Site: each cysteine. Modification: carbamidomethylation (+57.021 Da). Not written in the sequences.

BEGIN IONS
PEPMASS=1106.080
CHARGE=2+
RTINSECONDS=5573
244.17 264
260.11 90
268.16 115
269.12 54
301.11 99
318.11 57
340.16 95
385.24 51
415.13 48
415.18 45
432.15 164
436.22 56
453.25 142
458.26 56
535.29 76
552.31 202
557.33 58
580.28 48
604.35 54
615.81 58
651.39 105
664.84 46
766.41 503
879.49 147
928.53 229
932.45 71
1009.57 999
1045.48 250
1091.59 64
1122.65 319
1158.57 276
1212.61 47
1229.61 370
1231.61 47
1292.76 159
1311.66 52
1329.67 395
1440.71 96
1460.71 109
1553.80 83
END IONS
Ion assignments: 268.16 b3-H2O+, 385.24 b4+, 604.35 y5+, 928.53 y9+, 1091.59 y10+, 1440.71 y13+, 1553.80 y14+
Candidates:
#1 ATLVCLISDFYPGAVTVAWK (highly likely)
PTMs: only the fixed ones; Chemical formula: C104H159N23O28S; Bond coverage: 6 of 19; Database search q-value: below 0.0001; Measured neutral mass: 2210.145 Da

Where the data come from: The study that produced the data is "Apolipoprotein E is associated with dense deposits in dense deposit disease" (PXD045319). The specimen is from Homo sapiens. The study compares the glomerular proteome of two forms of C3 glomerulopathy, dense deposit disease and C3 glomerulonephritis, to explain why deposits appear dense only in dense deposit disease. Glomeruli were laser-microdissected from kidney biopsies of patient cases and controls and analysed by label-free LC-MS/MS. Sample conditions: material: laser-microdissected glomeruli (FFPE kidney biopsy). Digestion protease: trypsin.